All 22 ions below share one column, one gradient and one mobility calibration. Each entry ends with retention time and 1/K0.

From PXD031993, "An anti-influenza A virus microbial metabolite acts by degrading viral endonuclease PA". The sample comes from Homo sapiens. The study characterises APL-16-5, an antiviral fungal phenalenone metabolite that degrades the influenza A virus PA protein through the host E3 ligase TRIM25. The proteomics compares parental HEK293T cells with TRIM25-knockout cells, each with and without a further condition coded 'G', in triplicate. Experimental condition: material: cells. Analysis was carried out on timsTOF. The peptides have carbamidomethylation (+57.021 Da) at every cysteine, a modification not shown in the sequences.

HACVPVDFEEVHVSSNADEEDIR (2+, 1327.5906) RT 44.0 min; 1/K0 = 1.315
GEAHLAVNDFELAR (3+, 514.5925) RT 43.8 min; 1/K0 = 0.813
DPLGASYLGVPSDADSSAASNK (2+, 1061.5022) RT 50.4 min; 1/K0 = 1.189
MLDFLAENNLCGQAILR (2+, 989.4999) RT 78.8 min; 1/K0 = 1.180
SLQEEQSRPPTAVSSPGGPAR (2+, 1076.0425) RT 19.0 min; 1/K0 = 1.219
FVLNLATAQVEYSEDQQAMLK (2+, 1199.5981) RT 75.2 min; 1/K0 = 1.302
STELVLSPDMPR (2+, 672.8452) RT 48.6 min; 1/K0 = 0.972
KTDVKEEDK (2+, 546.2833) RT 0.4 min; 1/K0 = 0.862
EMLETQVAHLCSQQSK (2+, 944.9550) RT 32.6 min; 1/K0 = 1.195
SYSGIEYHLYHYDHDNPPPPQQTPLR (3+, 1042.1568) RT 39.5 min; 1/K0 = 1.147
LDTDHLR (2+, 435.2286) RT 10.1 min; 1/K0 = 0.802
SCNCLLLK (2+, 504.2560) RT 29.1 min; 1/K0 = 0.892
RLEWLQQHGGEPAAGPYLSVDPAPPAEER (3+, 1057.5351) RT 55.3 min; 1/K0 = 1.049
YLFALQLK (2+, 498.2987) RT 66.4 min; 1/K0 = 0.857
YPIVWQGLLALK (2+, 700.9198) RT 83.9 min; 1/K0 = 1.001
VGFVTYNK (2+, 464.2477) RT 26.5 min; 1/K0 = 0.824
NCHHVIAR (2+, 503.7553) RT 5.6 min; 1/K0 = 0.840
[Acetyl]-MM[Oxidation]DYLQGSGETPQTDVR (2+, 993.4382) RT 24.7 min; 1/K0 = 1.149
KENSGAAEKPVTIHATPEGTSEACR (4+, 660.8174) RT 11.6 min; 1/K0 = 0.943
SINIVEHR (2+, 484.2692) RT 14.7 min; 1/K0 = 0.830
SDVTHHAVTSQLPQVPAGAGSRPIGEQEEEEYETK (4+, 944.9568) RT 36.7 min; 1/K0 = 0.972
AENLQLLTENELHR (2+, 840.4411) RT 44.8 min; 1/K0 = 1.131